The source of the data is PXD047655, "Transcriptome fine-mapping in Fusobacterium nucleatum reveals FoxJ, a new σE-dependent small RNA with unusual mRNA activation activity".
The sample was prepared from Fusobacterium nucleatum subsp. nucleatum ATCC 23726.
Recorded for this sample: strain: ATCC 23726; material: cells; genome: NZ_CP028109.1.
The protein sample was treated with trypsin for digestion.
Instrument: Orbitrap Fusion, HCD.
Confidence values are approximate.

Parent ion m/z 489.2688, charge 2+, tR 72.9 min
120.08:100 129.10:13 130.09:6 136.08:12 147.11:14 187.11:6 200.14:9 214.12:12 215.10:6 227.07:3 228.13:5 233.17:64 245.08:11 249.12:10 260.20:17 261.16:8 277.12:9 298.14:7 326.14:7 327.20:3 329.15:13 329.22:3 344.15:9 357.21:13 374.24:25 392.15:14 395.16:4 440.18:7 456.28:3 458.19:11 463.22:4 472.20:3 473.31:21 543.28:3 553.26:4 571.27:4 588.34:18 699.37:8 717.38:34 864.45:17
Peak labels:
  147.11 y1+
  260.20 y2+
  374.24 y3+
  473.31 y4+
  588.34 y5+
  717.38 y6+
  864.45 y7+
  261.16 b2+
  129.10 y1-H2O+
  130.09 y1-NH3+
  357.21 y3-NH3+
  456.28 y4-NH3+
  699.37 y6-H2O+
  233.17 a2+
  187.11 int. DV-CO
  200.14 int. NL-CO
  214.12 int. VN
  215.10 int. DV
  227.07 int. ED-H2O
  228.13 int. NL
  245.08 int. ED
  249.12 int. FE-CO
  277.12 int. FE
  326.14 int. EDV-H2O
  327.20 int. VNL
  329.15 int. DVN
  344.15 int. EDV
  392.15 int. FED
  458.19 int. EDVN
  120.08 Imm-F
Leading candidate: LFEDVNLK - 0.99
Modifications: none
Molecular formula: C45H72N10O14
Backbone bonds with an ion: 7 of 7
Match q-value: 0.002
Source protein: ABC transporter, ATP-binding protein (HMPREF0397_0640, D5RBQ5)